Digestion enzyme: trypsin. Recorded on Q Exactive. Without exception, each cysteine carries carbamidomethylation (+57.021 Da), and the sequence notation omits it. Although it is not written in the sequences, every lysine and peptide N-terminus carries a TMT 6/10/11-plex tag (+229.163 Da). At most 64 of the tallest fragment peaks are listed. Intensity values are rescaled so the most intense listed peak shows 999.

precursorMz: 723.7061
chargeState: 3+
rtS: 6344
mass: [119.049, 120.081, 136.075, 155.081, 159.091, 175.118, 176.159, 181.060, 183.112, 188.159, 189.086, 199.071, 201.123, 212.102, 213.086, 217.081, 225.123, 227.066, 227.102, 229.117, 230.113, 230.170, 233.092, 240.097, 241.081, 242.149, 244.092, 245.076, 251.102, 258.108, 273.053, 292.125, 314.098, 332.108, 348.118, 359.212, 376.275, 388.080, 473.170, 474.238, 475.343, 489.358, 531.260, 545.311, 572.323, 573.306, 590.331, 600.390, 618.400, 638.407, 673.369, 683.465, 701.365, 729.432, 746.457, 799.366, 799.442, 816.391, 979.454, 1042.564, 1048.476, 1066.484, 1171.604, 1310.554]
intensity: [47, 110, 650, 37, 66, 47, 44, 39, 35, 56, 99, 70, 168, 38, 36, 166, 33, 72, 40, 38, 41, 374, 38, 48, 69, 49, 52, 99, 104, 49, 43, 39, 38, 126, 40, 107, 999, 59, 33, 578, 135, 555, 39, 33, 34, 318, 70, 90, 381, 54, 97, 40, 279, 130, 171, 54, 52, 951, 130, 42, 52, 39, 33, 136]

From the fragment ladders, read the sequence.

For the precursor at m/z 723.7061 in charge state 3+, the neutral mass is 2168.096 Da.

The y ions, taken from the C-terminus, build up from water plus a proton (19.018):
y1 376.275: +357.257 = K(+229.16)
y2 489.358: +113.083 = L/I
y3 618.400: +129.042 = E
y4 746.457: +128.057 = Q
Gap between the last y ion and the whole peptide (MH+): 1422.65 = an open gap

b ions: N-terminus first, starting mass one proton (1.007):
b1 359.212: +358.205 = E with the terminal +229.16
b2 474.238: +115.026 = D
b3 573.306: +99.068 = V
b4 701.365: +128.059 = Q
b5 816.391: +115.026 = D
b6 979.454: +163.063 = Y
b7 1066.484: +87.030 = S
b9 1310.554: +244.070 = a gap that could be D + E, or M(+15.99) + P

From b 1310.554, y 746.457 and the neutral mass: 113.10 = L/I

What the steps support is EDVQDYS{244.070}LQELK; they leave the rest open. I and L are not distinguished.

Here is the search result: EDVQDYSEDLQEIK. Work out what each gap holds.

244.070: ED, 244.070 by calculation
Its calculated mass is 2168.089 Da, and the precursor gives 2168.096.

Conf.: 0.99
Assigned peaks:
immonium Y	136.075
int SE-CO	189.086
int SE-H2O	199.071
int DL-CO	201.123
int SE	217.081
int ED-H2O	227.066
int DL	229.117
int QE-CO	230.113
intact tag	230.170
int YS-H2O	233.092
int QE-H2O	240.097
int LQ	242.149
int QD	244.092
int ED	245.076
int YS	251.102
int QE	258.108
int SED-H2O	314.098
int SED	332.108
b1+	359.212
y1+	376.275
b2+	474.238
y2+	489.358
a3+	545.311
b3+	573.306
y3-H2O+	600.390
y3+	618.400
a4+	673.369
b4+	701.365
y4-NH3+	729.432
y4+	746.457
b5-NH3+	799.366
b5+	816.391
b6+	979.454
b7-H2O+	1048.476
b7+	1066.484
b9+	1310.554